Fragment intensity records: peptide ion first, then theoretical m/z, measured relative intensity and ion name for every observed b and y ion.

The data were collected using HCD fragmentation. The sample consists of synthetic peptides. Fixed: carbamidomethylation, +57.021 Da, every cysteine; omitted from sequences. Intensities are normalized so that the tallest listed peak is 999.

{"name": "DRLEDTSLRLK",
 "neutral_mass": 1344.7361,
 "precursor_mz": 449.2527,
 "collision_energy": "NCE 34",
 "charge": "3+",
 "mz_array": [147.113, 257.635, 260.197, 265.195, 272.135, 308.711, 315.148, 359.235, 365.672, 385.219, 416.298, 416.748, 481.269, 514.262, 529.382, 537.811, 543.781, 616.414, 629.289, 717.462, 730.337, 817.369, 832.489],
 "intensity_array": [210, 40, 70, 80, 240, 200, 40, 370, 50, 290, 260, 30, 10, 509, 579, 20, 300, 809, 999, 130, 120, 50, 60],
 "assignment": ["y1", "b4(2+)", "y2", "y4(2+)", "b2", "y5(2+)", "b5(2+)", "y6(2+)", "b6(2+)", "b3", "y3", "y7(2+)", "y8(2+)", "b4", "y4", "y9(2+)", "b9(2+)", "y5", "b5", "y6", "b6", "b7", "y7"]}

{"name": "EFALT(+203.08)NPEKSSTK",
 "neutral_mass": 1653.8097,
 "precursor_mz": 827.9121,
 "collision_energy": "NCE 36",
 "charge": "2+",
 "mz_array": [147.113, 248.160, 277.118, 335.193, 348.155, 388.711, 422.225, 445.733, 461.239, 550.320, 679.362, 776.415, 890.458],
 "intensity_array": [60, 60, 350, 40, 460, 20, 170, 10, 60, 230, 40, 999, 350],
 "assignment": ["y1", "y2", "b2", "y3", "b3", "y7(2+)", "y4", "y8(2+)", "b4", "y5", "y6", "y7", "y8"]}

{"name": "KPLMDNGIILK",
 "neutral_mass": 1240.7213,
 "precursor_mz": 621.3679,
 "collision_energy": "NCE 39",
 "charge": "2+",
 "mz_array": [147.113, 226.155, 260.197, 339.239, 373.281, 470.280, 557.320, 657.429, 756.371, 772.456, 869.455, 903.497, 982.539, 1016.581, 1113.634],
 "intensity_array": [999, 239, 586, 130, 239, 152, 87, 87, 521, 196, 608, 261, 174, 130, 87],
 "assignment": ["y1", "b2", "y2", "b3", "y3", "b4", "y10(2+)", "y6", "b7", "y7", "b8", "y8", "b9", "y9", "y10"]}

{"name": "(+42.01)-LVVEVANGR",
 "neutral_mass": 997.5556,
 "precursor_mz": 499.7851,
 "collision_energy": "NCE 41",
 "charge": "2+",
 "mz_array": [175.119, 232.140, 255.170, 346.183, 354.239, 417.220, 483.281, 516.289, 645.331, 744.400, 843.468],
 "intensity_array": [490, 100, 769, 160, 160, 470, 30, 769, 999, 619, 80],
 "assignment": ["y1", "y2", "b2", "y3", "b3", "y4", "b4", "y5", "y6", "y7", "y8"]}

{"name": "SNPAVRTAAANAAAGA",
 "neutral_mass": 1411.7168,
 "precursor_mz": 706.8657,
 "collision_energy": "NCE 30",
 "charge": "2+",
 "mz_array": [202.082, 218.114, 289.151, 299.135, 360.188, 370.172, 434.735, 469.241, 470.254, 474.231, 527.275, 545.268, 562.794, 598.313, 606.328, 625.342, 662.342, 726.389, 797.426, 868.464, 939.501, 944.491, 1043.559, 1053.544, 1114.596, 1124.581, 1195.618, 1211.649],
 "intensity_array": [330, 170, 220, 70, 50, 110, 20, 60, 80, 50, 549, 110, 999, 240, 70, 90, 60, 40, 190, 250, 340, 90, 60, 260, 30, 300, 280, 150],
 "assignment": ["b2", "y3", "y4", "b3", "y5", "b4", "b9(2+)", "b5", "b10(2+)", "y6", "b11(2+)", "y7", "b12(2+)", "b13(2+)", "y14(2+)", "b6", "b15(2+)", "b7", "b8", "b9", "b10", "y11", "y12", "b11", "y13", "b12", "b13", "y14"]}

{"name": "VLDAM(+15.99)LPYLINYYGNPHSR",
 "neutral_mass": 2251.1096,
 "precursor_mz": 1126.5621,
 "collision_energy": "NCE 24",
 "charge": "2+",
 "mz_array": [175.119, 262.151, 496.263, 546.259, 659.343, 667.327, 797.394, 830.390, 853.936, 919.459, 962.972, 993.454, 1020.486, 1032.543, 1107.497, 1145.627, 1220.581, 1422.734, 1496.728, 1593.781, 1706.865],
 "intensity_array": [360, 80, 210, 290, 430, 190, 240, 100, 70, 70, 270, 90, 180, 110, 390, 120, 250, 70, 70, 999, 100],
 "assignment": ["y1", "y2", "y4", "b5", "b6", "y6", "y13(2+)", "y7", "y14(2+)", "b8", "y16(2+)", "y8", "y17(2+)", "b9", "y9", "b10", "y10", "b12", "y12", "y13", "y14"]}

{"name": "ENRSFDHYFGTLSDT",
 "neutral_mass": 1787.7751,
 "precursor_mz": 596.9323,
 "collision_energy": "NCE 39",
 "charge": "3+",
 "mz_array": [120.066, 235.092, 375.164, 400.194, 443.694, 487.226, 525.225, 598.760, 627.270, 634.294, 677.794, 749.321, 886.380, 1049.443],
 "intensity_array": [450, 150, 10, 50, 999, 20, 380, 100, 130, 50, 20, 749, 390, 50],
 "assignment": ["y1", "y2", "b6(2+)", "b3", "b7(2+)", "b4", "b8(2+)", "b9(2+)", "b10(2+)", "b5", "b11(2+)", "b6", "b7", "b8"]}

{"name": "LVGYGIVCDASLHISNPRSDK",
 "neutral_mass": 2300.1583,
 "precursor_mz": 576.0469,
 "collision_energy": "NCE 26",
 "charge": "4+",
 "mz_array": [147.113, 169.096, 213.160, 270.181, 433.245, 442.237, 458.746, 490.266, 527.275, 533.923, 566.946, 583.817, 602.326, 603.350, 604.640, 623.648, 627.333, 662.852, 678.002, 697.009, 702.419, 716.369, 720.365, 730.032, 800.381, 803.401, 849.915, 850.427, 906.457, 916.485, 934.968, 1053.544],
 "intensity_array": [30, 10, 380, 140, 20, 20, 30, 90, 40, 80, 280, 20, 30, 40, 60, 160, 70, 90, 110, 240, 10, 10, 210, 60, 729, 60, 999, 859, 60, 30, 390, 30],
 "assignment": ["y1", "y4(3+)", "b2", "b3", "b4", "y12(3+)", "y8(2+)", "b5", "y9(2+)", "y14(3+)", "y15(3+)", "y10(2+)", "y5", "b6", "y16(3+)", "y17(3+)", "y11(2+)", "y12(2+)", "y18(3+)", "y19(3+)", "b7", "y6", "y13(2+)", "y20(3+)", "y14(2+)", "y7", "y15(2+)", "b16(2+)", "y16(2+)", "y8", "y17(2+)", "y9"]}

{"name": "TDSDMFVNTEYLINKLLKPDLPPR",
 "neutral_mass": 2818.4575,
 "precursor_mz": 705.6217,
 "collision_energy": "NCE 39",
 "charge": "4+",
 "mz_array": [175.119, 217.082, 272.172, 304.114, 347.698, 369.224, 411.745, 419.141, 482.309, 550.181, 588.877, 597.336, 637.375, 645.898, 694.388, 697.250, 702.440, 758.982, 822.483, 840.514, 905.035, 935.567, 955.559, 1012.581, 1048.651, 1062.115, 1176.746, 1290.789, 1403.873, 1516.957],
 "intensity_array": [60, 460, 50, 50, 70, 330, 30, 130, 999, 40, 30, 60, 10, 60, 609, 20, 60, 70, 190, 80, 40, 200, 30, 70, 180, 20, 60, 130, 60, 20],
 "assignment": ["y1", "b2", "y2", "b3", "y6(2+)", "y3", "y7(2+)", "b4", "y4", "b5", "y10(2+)", "y5", "y16(3+)", "y11(2+)", "y6", "b6", "y12(2+)", "y13(2+)", "y7", "y14(2+)", "y15(2+)", "y8", "y16(2+)", "y17(2+)", "y9", "y18(2+)", "y10", "y11", "y12", "y13"]}